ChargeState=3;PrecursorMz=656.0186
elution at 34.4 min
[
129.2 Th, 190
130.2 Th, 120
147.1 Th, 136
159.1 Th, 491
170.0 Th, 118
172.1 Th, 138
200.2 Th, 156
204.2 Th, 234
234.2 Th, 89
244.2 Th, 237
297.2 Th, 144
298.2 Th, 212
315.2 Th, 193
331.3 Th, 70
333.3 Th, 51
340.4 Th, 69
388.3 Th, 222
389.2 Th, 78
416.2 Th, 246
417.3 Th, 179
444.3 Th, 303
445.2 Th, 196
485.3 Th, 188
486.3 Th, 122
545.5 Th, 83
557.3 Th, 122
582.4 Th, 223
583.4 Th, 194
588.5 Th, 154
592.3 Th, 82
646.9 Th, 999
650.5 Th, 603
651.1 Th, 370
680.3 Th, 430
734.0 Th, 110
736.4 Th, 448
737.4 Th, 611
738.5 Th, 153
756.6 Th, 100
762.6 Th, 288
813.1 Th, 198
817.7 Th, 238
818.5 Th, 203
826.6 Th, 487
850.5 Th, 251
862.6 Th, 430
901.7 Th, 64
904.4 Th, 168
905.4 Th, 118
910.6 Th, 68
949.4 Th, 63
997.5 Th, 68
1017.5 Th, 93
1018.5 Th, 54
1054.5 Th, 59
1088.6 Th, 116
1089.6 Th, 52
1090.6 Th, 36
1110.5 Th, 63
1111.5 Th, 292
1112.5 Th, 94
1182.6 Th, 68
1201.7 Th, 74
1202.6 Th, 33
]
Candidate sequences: {"WQQGHQLAIVNRFPGSK": "99%"}
Elemental formula: C89H136N28O23 | Calculated mass: 1965.0333 Da | Matched intensity: 44% | Backbone bonds with an ion: 11 of 16 | Protein match: Mitochondrial ribonuclease P catalytic subunit (PRORP, O15091) | Position in protein: 520-536 | Protein's organism: Homo sapiens
Matched peaks: 737.4 = a6; 650.5 = precursor-H2O^3; 159.1 = imm W; 826.6 = y15^2; 444.3 = y12^3; 762.6 = y14^2; 850.5 = a7; 817.7 = y15-H2O^2; 388.3 = y4; 298.2 = b2-NH3; 315.2 = b2; 129.2 = y1-H2O; 904.4 = y8; 297.2 = b2-H2O; 147.1 = y1; 905.4 = y8 M+1; 1088.6 = y10; 734.0 = y13^2; 1017.5 = y9; 234.2 = y2; 389.2 = y4 M+1; 1201.7 = y11; 910.6 = b16^2; 949.4 = b8; 1018.5 = y9 M+1; 1089.6 = y10 M+1; 1202.6 = y11 M+1

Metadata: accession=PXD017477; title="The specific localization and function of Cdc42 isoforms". The sample under study is from Homo sapiens. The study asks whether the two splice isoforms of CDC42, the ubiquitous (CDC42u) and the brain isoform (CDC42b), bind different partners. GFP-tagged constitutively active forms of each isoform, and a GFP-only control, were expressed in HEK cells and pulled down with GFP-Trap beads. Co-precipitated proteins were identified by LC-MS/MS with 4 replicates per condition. Sample conditions: strain: HEK; material: cell lysate; extract: GFP-Trap immunoprecipitation, on-bead trypsin/LysC digest; time: 2 days after transfection. Protein digestion was performed with trypsin. For these measurements the instrument was Orbitrap Fusion and fragmentation was done by HCD. Fragment masses are of low resolution, good to about 0.5 m/z.